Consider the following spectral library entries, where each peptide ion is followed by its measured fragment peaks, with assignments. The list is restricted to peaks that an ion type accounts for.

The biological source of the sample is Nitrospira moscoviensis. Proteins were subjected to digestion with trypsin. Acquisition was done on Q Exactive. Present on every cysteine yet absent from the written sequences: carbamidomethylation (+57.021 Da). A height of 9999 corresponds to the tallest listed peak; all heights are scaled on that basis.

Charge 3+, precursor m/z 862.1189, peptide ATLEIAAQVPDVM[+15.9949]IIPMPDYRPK
	[244.164,541] "y(2)"
	[268.164,2812] "b(3)-H2O"
	[271.140,1775] "internal-AAQ"
	[286.174,381] "b(3)"
	[299.170,492] "internal-AQV"
	[312.153,1407] "internal-VPD"
	[314.170,423] "internal-EIA"
	[360.194,384] "internal-VM[+15.9949]I"
	[370.204,427] "internal-AAQV"
	[374.209,472] "internal-M[+15.9949]II"
	[387.223,699] "a(4)"
	[388.208,343] "y(6)++"
	[397.208,869] "b(4)-H2O"
	[415.218,1721] "b(4)"
	[441.181,357] "internal-PMPD"
	[459.188,2450] "internal-PDVM[+15.9949]"
	[510.291,778] "b(5)-H2O"
	[528.300,424] "b(5)"
	[563.327,4243] "y(4)"
	[572.271,2627] "internal-PDVM[+15.9949]I"
	[581.329,391] "b(6)-H2O"
	[685.356,1009] "internal-PDVM[+15.9949]II"
	[760.342,725] "internal-PMPDYR"
	[775.405,2229] "y(6)"
	[812.428,374] "y(14)-CH4SO++"
	[844.423,371] "y(14)++"
	[844.932,521] "y(14)++ isotope"
	[897.497,581] "b(9)"
	[1003.497,9999] "y(8)"
	[1116.585,1435] "y(9)"
	[1229.661,406] "y(10)"
	[1376.694,397] "y(11)"
	[1623.853,1496] "y(14)-CH4SO"
	[1687.838,1261] "y(14)"
Estimated probability: 98%

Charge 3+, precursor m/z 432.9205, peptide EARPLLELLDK
	[102.055,7313] "a(1)"
	[129.102,9999] "y(1)-H2O"
	[130.086,3798] "y(1)-NH3"
	[147.112,5596] "y(1)"
	[201.088,1532] "b(2)"
	[262.139,4731] "y(2)"
	[339.174,3159] "b(3)-H2O"
	[375.221,3390] "y(3)"
	[549.310,6568] "b(5)-H2O"
	[567.319,2308] "b(5)"
	[617.348,1686] "y(5)"
	[662.394,1584] "b(6)-H2O"
Estimated probability: 99%

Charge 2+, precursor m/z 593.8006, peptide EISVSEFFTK
	[84.045,1237] "Imm-E-H2O"
	[84.081,1021] "Imm-K-NH3"
	[86.097,7216] "Imm-L/I"
	[102.055,1249] "a(1)"
	[120.081,1761] "Imm-F"
	[129.102,1490] "y(1)-H2O"
	[130.086,740] "y(1)-NH3"
	[147.113,1452] "y(1)"
	[215.138,9999] "a(2)"
	[225.123,1803] "b(2)-H2O"
	[230.149,944] "y(2)-H2O"
	[243.133,1232] "b(2)"
	[248.159,2389] "y(2)"
	[312.153,1384] "b(3)-H2O"
	[364.148,1893] "internal-SEF"
	[377.216,506] "y(3)-H2O"
	[395.227,1914] "y(3)"
	[542.291,2049] "y(4)"
	[758.366,3759] "y(6)"
	[944.463,1797] "y(8)"
Estimated probability: 99%

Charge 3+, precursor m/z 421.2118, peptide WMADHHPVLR
	[104.053,738] "Imm-M"
	[110.071,9999] "Imm-H"
	[158.092,681] "y(1)-NH3"
	[159.091,5715] "Imm-W"
	[169.133,926] "internal-PV-CO"
	[175.118,7533] "y(1)"
	[197.128,927] "internal-PV"
	[242.664,2102] "y(4)++"
	[253.092,674] "internal-DH"
	[275.124,724] "internal-HH"
	[288.202,1472] "y(2)"
	[290.130,805] "a(2)"
	[311.193,682] "y(5)++"
	[324.127,758] "internal-ADH"
	[379.723,1409] "y(6)++"
	[387.270,1724] "y(3)"
	[467.293,831] "y(4)-NH3"
	[484.322,7190] "y(4)"
	[621.373,1935] "y(5)"
Estimated probability: 99%